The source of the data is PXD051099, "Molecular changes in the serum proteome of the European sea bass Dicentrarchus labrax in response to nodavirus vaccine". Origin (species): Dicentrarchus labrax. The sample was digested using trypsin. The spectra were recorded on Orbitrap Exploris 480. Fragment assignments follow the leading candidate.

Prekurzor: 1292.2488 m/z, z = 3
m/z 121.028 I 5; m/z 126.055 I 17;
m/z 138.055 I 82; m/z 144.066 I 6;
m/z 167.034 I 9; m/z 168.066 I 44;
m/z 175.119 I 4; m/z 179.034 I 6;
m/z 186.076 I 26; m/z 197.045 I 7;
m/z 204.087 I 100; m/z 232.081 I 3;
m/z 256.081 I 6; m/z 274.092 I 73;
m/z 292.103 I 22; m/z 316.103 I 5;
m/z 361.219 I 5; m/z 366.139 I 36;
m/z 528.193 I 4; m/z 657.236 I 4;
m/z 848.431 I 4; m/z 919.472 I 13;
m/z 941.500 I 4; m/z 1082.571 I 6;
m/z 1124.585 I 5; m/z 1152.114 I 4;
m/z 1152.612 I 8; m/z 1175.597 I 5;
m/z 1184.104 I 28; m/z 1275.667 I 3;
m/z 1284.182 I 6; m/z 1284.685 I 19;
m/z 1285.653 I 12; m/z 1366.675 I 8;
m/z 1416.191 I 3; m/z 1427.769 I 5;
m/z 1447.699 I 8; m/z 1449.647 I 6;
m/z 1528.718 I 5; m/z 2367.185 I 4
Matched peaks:
  175.119 y1 +R
  361.219 y3 +SV
  848.431 b7
  919.472 b8 +A
  138.055 HexNAc fragment oxonium
  144.066 HexNAc fragment oxonium
  168.066 HexNAc-2H2O oxonium
  186.076 HexNAc-H2O oxonium
  204.087 HexNAc oxonium
  274.092 NeuAc-H2O oxonium
  292.103 NeuAc oxonium
  366.139 HexHexNAc oxonium
  528.193 Hex2HexNAc oxonium
  657.236 HexHexNAcNeuAc oxonium
  1082.571 Y0++
  1184.104 Y1++
  1285.653 Y2++
  1366.675 Y3++
  1447.699 Y4++
  1528.718 Y5++
  2367.185 Y1
Ranked matches:
1. KTLSWTMAPSALGVM(+15.99)N(+1710.60)VSVR 90%
Elemental formula: C159H264N30O76S2
Explained intensity: 80%
Measured neutral mass: 3873.725 Da